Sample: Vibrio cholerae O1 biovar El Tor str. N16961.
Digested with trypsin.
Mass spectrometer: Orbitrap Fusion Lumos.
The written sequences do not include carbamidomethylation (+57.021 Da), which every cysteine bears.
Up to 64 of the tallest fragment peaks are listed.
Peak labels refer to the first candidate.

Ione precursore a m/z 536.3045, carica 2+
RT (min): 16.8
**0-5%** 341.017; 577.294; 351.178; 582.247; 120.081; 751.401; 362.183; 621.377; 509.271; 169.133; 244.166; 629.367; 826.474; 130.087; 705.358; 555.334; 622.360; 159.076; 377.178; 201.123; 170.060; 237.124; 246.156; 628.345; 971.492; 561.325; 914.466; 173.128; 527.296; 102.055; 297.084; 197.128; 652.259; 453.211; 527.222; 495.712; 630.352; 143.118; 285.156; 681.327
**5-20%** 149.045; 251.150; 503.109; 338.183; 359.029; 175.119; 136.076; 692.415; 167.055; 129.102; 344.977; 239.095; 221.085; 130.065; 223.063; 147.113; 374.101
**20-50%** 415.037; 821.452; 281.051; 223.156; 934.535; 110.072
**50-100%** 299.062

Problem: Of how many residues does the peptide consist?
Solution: A total of 9 residues.

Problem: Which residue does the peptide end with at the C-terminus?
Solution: Arginine [R].

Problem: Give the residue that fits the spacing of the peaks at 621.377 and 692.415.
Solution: A gap of 71.038 fits alanine (A), residue mass 71.037.

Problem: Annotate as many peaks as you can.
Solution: 175.119 -> y1; 246.156 -> y2; 621.377 -> y5; 692.415 -> y6; 821.452 -> y7; 934.535 -> y8; 251.150 -> b2; 362.183 -> b3-H2O; 223.156 -> a2; 527.296 -> precursor-H2O++; 102.055 -> imm E; 110.072 -> imm H; 136.076 -> imm Y

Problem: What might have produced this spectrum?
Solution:
1. HIEAYLVAR	90%

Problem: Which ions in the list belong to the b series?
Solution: b2.

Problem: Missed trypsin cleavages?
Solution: Count: 0.

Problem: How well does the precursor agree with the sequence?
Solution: Calculated m/z: 536.3009; error: +6.7 ppm.

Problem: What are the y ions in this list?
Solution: y1, y2, y5, y6, y7 and y8.